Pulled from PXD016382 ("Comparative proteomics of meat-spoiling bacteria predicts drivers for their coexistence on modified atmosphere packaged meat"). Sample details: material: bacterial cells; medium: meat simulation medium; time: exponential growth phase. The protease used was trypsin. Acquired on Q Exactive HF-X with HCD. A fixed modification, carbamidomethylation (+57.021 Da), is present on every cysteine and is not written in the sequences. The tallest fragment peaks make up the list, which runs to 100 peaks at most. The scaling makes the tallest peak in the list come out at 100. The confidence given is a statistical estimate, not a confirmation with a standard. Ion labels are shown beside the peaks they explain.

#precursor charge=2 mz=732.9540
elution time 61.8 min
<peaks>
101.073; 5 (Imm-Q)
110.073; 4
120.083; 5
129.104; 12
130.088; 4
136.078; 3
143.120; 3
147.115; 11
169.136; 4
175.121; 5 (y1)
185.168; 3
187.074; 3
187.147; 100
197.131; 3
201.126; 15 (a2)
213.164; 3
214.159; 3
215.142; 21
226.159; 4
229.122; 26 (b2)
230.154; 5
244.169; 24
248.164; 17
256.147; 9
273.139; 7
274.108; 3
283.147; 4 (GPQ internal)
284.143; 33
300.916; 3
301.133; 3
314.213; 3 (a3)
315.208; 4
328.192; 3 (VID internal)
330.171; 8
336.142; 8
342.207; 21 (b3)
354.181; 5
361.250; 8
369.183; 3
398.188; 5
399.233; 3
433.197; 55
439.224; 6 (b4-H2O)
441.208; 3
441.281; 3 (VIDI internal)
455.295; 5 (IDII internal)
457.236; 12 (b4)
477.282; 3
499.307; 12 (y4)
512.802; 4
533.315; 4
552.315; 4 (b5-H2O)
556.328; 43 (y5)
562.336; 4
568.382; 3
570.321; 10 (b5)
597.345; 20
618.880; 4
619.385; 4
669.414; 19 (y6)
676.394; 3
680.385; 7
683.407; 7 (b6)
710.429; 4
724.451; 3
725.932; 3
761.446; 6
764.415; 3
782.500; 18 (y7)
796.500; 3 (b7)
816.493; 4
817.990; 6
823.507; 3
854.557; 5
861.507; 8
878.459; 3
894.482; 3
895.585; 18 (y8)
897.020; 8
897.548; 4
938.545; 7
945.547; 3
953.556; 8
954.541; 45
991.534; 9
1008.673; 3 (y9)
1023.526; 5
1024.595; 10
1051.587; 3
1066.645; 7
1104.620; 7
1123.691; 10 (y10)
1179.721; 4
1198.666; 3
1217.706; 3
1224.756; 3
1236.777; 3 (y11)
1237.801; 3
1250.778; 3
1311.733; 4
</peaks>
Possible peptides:
1) EVIDIILLGPQVR: 0.99
Modifications: none
Molecular formula: C67H117N17O19
Share of listed intensity explained: 29%
Bond coverage: 9 of 12
From protein: Oligo-alpha-mannoside phosphotransferase system enzyme IIB (gmuB, A0A1D2KES4)
Position in protein: 51-63
Precursor neutral mass: 1463.893 Da
Order not fixed by the main ion series: E1-V2, P10-V12